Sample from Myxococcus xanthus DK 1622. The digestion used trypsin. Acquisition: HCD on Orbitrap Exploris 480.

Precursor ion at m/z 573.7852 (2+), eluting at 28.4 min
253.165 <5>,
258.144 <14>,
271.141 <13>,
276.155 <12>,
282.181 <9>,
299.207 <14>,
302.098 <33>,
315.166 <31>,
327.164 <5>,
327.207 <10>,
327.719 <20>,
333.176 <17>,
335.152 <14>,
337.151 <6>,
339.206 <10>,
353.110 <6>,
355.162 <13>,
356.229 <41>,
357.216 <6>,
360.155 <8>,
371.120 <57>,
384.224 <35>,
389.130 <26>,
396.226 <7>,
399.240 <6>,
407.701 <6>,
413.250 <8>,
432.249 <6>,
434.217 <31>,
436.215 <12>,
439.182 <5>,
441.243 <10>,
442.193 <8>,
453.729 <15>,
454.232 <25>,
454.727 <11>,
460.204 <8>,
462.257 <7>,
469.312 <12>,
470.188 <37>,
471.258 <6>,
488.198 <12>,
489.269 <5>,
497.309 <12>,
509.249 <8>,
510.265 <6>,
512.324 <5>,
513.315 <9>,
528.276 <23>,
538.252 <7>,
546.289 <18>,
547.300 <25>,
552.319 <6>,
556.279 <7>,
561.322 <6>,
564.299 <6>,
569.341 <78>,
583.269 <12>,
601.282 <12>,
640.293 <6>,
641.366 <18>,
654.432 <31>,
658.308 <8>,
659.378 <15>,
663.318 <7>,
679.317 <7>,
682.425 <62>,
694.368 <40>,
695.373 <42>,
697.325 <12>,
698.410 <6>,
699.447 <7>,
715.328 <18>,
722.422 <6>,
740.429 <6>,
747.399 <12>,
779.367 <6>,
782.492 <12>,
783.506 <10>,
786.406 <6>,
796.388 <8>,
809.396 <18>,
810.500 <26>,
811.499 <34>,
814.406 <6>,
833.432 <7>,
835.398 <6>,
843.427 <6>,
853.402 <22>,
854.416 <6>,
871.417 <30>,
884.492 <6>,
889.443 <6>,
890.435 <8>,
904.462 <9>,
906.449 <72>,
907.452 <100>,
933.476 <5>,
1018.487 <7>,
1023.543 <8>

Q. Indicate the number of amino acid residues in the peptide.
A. 13 residues long.

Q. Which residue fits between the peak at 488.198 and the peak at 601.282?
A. The step is 113.084; leucine or isoleucine (L/I) has residue mass 113.084 and matches it.

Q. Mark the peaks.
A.
y3 +LGS 276.155
y4 +G 333.176
y5 +V 432.249
y6 +G 489.269
y7 +G 546.289
y8 +L 659.378
b3 +DEG 302.098
b4 +S 389.130
b5 +V 488.198
b6 +L 601.282
b7 +G 658.308
b8 +G 715.328
b9 +V 814.406
b10 +G 871.417
y3-H2O 258.144
y4-H2O 315.166
y6-H2O 471.258
y7-H2O 528.276
y8-H2O 641.366
y9-H2O 740.429
y11-H2O 884.492
b4-H2O 371.120
b5-H2O 470.188
b6-H2O 583.269
b7-H2O 640.293
b8-H2O 697.325
b9-H2O 796.388
b10-H2O 853.402
a5 460.204
a9 786.406
a10 843.427
GGVG internal 271.141
GSVL internal 357.216

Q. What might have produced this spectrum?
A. {"DEGSVLGGVGLGS": 0.99}

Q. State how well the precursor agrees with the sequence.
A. A theoretical m/z of 573.7855 puts the error at -0.5 ppm.

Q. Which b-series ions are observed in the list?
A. b3, b4, b5, b6, b7, b8, b9 and b10.

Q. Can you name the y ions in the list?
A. y3, y4, y5, y6, y7 and y8.

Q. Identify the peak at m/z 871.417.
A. Peak m/z 871.417 -> b10: the first 10 residues (DEGSVLGGVG), charge 1+.